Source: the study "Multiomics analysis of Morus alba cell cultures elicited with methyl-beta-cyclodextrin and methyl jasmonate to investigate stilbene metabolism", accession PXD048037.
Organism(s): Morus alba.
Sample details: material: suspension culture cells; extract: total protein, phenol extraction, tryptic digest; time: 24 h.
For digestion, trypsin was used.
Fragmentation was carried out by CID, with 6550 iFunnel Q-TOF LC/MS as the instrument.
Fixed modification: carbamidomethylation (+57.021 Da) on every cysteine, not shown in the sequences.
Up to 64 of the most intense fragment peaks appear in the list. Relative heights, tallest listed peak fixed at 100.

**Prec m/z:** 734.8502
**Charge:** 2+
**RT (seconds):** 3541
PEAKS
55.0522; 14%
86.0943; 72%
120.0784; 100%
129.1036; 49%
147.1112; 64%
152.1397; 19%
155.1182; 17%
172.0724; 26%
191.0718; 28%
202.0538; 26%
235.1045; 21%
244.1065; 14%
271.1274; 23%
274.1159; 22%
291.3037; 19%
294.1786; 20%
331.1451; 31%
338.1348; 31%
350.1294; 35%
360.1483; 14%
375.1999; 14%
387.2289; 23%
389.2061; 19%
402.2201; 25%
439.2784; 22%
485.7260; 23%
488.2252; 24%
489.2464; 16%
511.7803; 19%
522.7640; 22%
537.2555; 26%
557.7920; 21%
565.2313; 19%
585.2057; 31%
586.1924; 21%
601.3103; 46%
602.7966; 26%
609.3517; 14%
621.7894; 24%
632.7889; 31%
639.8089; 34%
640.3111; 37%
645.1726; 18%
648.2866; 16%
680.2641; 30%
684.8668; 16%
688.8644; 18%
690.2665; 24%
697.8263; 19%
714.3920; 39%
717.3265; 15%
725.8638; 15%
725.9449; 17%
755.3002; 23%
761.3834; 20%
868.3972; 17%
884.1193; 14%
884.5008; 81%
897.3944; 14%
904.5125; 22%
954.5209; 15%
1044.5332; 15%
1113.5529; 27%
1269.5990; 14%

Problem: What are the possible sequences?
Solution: KICAQIGLCSFDG
Assignment confidence: firm

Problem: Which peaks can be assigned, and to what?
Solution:
86.0943 → imm L/I
120.0784 → imm F
331.1451 → internal GLC
338.1348 → y3
402.2201 → b3
522.7640 → b9^2
585.2057 → y5
601.3103 → b5
639.8089 → b11^2
640.3111 → b11^2 iso1
680.2641 → y6-18
714.3920 → b6
755.3002 → y7
868.3972 → y8
884.5008 → b8
1044.5332 → b9
1113.5529 → b10-18

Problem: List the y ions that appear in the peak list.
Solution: y3, y5, y7 and y8.